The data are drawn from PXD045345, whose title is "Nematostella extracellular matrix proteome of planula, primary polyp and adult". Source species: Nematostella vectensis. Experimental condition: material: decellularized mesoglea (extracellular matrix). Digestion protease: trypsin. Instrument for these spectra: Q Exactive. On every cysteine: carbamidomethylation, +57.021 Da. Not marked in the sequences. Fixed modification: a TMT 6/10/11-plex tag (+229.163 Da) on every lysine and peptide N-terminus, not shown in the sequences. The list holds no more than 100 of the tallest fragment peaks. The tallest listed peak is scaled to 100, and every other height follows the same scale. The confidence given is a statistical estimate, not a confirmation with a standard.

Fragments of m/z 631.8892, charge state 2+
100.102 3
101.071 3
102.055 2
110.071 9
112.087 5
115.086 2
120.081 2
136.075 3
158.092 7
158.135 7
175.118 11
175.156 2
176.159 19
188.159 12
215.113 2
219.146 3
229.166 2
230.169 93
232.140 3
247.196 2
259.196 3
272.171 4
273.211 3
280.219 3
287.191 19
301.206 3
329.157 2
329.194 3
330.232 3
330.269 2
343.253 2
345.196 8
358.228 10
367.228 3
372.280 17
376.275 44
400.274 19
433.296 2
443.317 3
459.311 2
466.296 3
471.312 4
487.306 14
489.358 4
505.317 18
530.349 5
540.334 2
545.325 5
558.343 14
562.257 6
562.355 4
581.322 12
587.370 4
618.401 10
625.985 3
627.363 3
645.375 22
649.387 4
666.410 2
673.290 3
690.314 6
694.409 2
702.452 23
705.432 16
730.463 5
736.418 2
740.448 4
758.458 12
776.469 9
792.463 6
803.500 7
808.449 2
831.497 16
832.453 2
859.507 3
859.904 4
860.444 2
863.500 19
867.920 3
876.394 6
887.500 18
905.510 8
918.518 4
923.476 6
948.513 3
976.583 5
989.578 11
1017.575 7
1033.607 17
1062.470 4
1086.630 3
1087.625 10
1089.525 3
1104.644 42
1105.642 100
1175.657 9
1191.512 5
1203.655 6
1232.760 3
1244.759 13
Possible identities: {"GISASIEK": "very high"}
Chemical formula: C50[13C]8H101N11[15N]2O17 | Calculated mass: 1261.7647 Da | Explained intensity: 41% | Bond coverage: 7 of 7 | Taxon: Nematostella vectensis | Observed mass: 1261.764 Da | Order taken from the database: none
Matched peaks:
imm. E: 102.06
whole tag: 230.17
a1: 259.20
b1: 287.19
a2: 372.28
y1: 376.28
b2: 400.27
a3: 459.31
b3: 487.31
y2: 505.32
a4: 530.35
b4-18: 540.33
b4: 558.34
y3: 618.40
b5-18: 627.36
b5: 645.38
y4: 705.43
a6: 730.46
b6-18: 740.45
b6: 758.46
y5: 776.47
a7: 859.51
y6: 863.50
b7: 887.50
y7: 976.58